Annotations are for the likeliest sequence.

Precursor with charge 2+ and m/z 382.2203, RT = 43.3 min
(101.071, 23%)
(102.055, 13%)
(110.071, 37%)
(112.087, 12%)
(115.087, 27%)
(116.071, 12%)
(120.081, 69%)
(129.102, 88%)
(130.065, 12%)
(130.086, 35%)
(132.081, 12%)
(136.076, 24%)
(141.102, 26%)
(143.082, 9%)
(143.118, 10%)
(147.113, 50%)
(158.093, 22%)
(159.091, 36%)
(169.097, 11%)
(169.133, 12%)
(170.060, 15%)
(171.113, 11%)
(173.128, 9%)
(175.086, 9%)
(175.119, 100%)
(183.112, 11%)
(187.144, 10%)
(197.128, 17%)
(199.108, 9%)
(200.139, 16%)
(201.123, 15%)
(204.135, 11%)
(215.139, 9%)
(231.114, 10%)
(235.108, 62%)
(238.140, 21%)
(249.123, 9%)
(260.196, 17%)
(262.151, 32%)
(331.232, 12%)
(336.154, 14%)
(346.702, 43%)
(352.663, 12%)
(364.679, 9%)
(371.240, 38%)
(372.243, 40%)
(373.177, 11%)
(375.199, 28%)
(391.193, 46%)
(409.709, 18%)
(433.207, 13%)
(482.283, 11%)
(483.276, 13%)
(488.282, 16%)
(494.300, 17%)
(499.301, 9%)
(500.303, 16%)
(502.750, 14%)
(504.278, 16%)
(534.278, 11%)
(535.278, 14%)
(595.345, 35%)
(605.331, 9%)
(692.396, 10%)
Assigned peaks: y1 at 147.11, y2 at 260.20, y3 at 331.23, y4 at 494.30, y5 at 595.35, y6 at 692.40, y6^2+ at 346.70, b2 at 169.10, b4 at 433.21, y1-H2O at 129.10, y1-NH3 at 130.09, a2 at 141.10, int TYA at 336.15, Imm-Y at 136.08
Sequences that fit:
1. APTYALK	high
Modifications: none
Chemical formula: C36H58N8O10
Precursor mass error: -2.0 ppm
Share of listed intensity explained: 28%
Bond coverage: 6 of 6

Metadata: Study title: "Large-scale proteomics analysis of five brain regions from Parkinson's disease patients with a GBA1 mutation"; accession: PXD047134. The analysed material came from Homo sapiens. Sample conditions: material: brain tissue; clinical group: idiopathic Parkinson's disease. Protease for the digest: trypsin. Acquired on Q Exactive HF with HCD.